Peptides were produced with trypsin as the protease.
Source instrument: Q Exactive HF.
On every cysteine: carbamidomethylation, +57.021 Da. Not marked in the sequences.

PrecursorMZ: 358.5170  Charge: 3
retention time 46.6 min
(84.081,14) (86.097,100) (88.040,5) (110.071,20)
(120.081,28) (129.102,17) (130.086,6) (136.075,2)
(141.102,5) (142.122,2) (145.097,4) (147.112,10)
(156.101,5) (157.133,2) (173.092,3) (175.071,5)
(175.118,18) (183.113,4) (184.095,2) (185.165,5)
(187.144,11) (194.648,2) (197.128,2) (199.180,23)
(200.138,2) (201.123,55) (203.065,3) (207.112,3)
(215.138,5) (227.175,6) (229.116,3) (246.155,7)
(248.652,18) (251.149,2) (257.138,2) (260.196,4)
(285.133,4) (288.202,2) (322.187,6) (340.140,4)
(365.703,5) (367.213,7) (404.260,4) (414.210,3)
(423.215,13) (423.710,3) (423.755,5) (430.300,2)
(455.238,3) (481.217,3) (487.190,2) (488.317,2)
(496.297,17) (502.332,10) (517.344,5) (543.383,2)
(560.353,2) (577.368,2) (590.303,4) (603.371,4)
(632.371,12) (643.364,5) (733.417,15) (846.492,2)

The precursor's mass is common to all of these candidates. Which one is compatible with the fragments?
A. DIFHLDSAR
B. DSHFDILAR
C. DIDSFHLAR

Answer: C

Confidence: 0.99
Fragment ions: 86.097 L/I immonium | 88.040 a1 | 110.071 H immonium | 120.081 F immonium | 175.071 int(DS-CO) | 175.118 y1 | 201.123 a2 | 203.065 int(DS) | 229.116 b2 | 246.155 y2 | 248.652 y4++ | 251.149 int(HL) | 257.138 int(FH-CO) | 285.133 int(FH) | 322.187 y5++ | 365.703 y6++ | 414.210 y7-H2O++ | 423.215 y7++ | 487.190 int(DSFH) | 496.297 y4 | 643.364 y5
Likely also present: IILTDLTKR/3 at m/z 358.23, with 227.175 b2 | 404.260 y3 | 517.344 y4 | 632.371 y5 | 733.417 y6